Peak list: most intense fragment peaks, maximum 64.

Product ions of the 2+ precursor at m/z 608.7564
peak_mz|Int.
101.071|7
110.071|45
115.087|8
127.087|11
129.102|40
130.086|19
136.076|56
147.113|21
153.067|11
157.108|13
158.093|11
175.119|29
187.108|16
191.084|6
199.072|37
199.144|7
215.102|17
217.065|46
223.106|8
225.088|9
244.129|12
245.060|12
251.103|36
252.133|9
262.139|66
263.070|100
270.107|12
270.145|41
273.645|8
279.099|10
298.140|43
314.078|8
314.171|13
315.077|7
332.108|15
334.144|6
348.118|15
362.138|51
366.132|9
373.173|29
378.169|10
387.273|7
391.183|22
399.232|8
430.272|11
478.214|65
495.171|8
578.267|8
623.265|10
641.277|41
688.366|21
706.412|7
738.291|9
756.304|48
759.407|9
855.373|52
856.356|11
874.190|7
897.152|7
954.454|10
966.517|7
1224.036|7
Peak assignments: 129.102 = y1-H2O+; 130.086 = y1-NH3+; 136.076 = immonium Y; 147.113 = y1+; 187.108 = internal DV-CO; 199.072 = b2-CH4SO+; 199.144 = internal VV; 215.102 = internal DV; 223.106 = internal YS-CO; 244.129 = y2-H2O+; 245.060 = b2-H2O+; 251.103 = internal YS; 262.139 = y2+; 263.070 = b2+; 279.099 = internal DY; 298.140 = b3-CH4SO+; 314.171 = internal DVV; 332.108 = internal SED; 334.144 = a3+; 348.118 = internal DYS-H2O; 362.138 = b3+; 366.132 = internal DYS; 373.173 = y3-H2O+; 378.169 = internal VDY; 391.183 = y3+; 478.214 = y4+; 495.171 = internal DYSE; 623.265 = y5-H2O+; 641.277 = y5+; 738.291 = y6-H2O+; 756.304 = y6+; 855.373 = y7+
Candidate peptides:
- M(ox)DVVDYSEDK (firm)
Modified residues: oxidation on M1 | Chemical formula: C50H77N11O22S | Mass error: +1.4 ppm | Matched intensity: 69% | Bonds covered: 8 of 9 | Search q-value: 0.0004 | Precursor neutral mass: 1215.498 Da | Residues the ladder does not order: M1-D2

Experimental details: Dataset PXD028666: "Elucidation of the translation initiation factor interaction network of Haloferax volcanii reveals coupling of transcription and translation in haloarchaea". Sample origin: Haloferax volcanii. Recorded for this sample: material: cytoplasmic extract, nickel affinity eluate; extract: His6-tag co-affinity isolation, tryptic digest. Peptides were produced with trypsin as the protease. The fragmentation method was HCD, and the measurements were made on LTQ Orbitrap Velos.